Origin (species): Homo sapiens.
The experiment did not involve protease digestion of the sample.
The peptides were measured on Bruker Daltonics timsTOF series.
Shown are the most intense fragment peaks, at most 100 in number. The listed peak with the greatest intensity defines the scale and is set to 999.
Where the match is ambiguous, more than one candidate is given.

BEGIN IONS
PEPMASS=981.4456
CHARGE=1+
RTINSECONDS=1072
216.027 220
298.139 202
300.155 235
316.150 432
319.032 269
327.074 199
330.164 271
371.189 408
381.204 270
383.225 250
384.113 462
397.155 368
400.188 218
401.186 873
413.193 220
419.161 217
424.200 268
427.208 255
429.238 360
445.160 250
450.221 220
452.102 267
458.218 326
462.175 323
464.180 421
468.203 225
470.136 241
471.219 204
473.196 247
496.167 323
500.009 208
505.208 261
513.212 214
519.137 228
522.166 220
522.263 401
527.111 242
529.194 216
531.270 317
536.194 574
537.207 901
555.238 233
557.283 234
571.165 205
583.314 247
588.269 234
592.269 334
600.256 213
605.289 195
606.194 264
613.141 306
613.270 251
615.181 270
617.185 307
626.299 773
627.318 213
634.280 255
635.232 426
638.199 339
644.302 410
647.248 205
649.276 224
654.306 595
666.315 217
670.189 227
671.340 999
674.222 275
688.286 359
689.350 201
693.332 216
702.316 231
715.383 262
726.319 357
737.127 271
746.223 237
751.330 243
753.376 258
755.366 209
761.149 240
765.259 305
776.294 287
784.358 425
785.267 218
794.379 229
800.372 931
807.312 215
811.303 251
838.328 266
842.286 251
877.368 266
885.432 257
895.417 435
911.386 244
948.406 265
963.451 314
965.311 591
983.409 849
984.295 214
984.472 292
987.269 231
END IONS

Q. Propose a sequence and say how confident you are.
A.
1) VTDLAGNEY (confidence 99%)

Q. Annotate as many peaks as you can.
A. 671.340 is b7+, 800.372 is b8+, 654.306 is b7-NH3+, 536.194 is y5-NH3+, 316.150 is b3+, 464.180 is y4-H2O+, 429.238 is b4+, 963.451 is precursor-H2O+, 557.283 is b6+, 649.276 is y6-NH3+, 666.315 is y6+

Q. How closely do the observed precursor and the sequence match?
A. The calculated value is m/z 981.4524, and the resulting error is -6.9 ppm.

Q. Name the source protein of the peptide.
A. Cation-independent mannose-6-phosphate receptor (IGF2R, P11717), residues 1086 to 1094.

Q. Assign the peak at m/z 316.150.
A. The peak at m/z 316.150 belongs to b3+, i.e. the first 3 residues (VTD), charge 1+.